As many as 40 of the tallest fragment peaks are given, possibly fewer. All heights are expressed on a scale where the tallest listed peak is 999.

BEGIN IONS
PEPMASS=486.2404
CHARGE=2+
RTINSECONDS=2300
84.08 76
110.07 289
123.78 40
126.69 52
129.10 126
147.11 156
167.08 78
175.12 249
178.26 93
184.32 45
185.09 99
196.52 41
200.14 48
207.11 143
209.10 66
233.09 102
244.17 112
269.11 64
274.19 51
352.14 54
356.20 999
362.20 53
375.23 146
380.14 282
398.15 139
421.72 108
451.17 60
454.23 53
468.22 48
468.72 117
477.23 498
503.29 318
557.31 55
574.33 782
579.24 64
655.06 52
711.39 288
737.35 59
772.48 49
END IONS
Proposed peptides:
* EMHAQTVR: confident
Elemental formula: C39H66N14O13S | Matched intensity: 73% | Bond coverage: 7 of 7 | Precursor neutral mass: 970.466 Da
Peak identities: 110.07: H immonium | 175.12: y1 | 209.10: int. HA | 233.09: a2 | 269.11: int. MH | 274.19: y2 | 356.20: y6++ | 375.23: y3 | 380.14: b3-H2O | 398.15: b3 | 421.72: y7++ | 451.17: b4-H2O | 477.23: precursor-H2O++ | 503.29: y4 | 574.33: y5 | 579.24: b5-H2O | 711.39: y6

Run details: Proteolysis: trypsin. Tandem mass spectra were obtained by HCD.